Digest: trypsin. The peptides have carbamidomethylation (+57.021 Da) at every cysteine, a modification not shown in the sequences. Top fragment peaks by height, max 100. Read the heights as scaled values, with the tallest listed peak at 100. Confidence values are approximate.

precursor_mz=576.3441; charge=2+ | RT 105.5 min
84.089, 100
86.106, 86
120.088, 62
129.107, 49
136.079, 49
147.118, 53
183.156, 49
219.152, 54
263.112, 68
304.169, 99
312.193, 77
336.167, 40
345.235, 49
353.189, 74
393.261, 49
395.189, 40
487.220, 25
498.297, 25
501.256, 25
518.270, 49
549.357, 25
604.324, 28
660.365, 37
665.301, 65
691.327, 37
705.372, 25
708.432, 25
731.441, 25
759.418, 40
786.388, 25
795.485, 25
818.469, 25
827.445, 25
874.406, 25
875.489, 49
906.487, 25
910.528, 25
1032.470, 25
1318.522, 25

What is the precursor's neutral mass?
Result 1150.674 Da; calc: (m/z − 1.00728) × 2.

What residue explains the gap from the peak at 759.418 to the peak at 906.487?
The residue mass of phenylalanine (F) is 147.068, which matches the gap of 147.069.

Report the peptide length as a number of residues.
Length: 10 residues.

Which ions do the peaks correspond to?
{"y1": 147.12, "y3": 393.26, "y1-H2O": 129.11, "b7": 759.42, "b6": 660.37, "y5": 549.36, "y7": 795.49, "b8": 906.49, "y8": 910.53}

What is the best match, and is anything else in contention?
KLDFVGVFVK (confidence 0.99)

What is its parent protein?
Tryptophan biosynthesis protein TrpCF (trpC, O25867, Helicobacter pylori), residues 302 to 311.

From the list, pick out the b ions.
b6, b7 and b8.